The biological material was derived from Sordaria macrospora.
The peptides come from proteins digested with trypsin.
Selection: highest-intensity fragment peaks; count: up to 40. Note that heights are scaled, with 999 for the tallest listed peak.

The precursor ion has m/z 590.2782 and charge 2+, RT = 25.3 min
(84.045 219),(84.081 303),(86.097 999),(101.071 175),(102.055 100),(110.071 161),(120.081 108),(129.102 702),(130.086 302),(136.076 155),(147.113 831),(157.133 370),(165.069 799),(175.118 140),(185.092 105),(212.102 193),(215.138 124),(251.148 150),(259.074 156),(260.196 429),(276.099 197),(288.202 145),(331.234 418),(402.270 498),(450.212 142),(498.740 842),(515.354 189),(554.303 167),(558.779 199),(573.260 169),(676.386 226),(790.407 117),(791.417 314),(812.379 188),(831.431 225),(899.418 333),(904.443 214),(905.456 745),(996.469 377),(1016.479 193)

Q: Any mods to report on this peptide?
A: Yes, it is modified: oxidation on M1 and carbamidomethylation on C5.

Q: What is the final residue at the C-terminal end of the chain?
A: Lysine (K)

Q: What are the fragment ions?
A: 147.113 -> y(1) +K | 260.196 -> y(2) +L | 331.234 -> y(3) +A | 402.270 -> y(4) +A | 515.354 -> y(5) +I | 790.407 -> y(7) +DC(+57.02) | 904.443 -> y(8) +N | 276.099 -> b(2) +M(+15.99)Q | 129.102 -> y(1)-H2O | 130.086 -> y(1)-NH3 | 212.102 -> b(2)-CH4SO | 259.074 -> b(2)-NH3 | 84.045 -> imm. Q-NH3 | 84.081 -> imm. K-NH3 | 86.097 -> imm. L/I | 101.071 -> imm. Q

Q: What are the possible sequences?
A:
* M(+15.99)QNDC(+57.02)IAALK [99%]

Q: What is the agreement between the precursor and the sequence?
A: Error -0.5 ppm vs. calculated m/z 590.2785.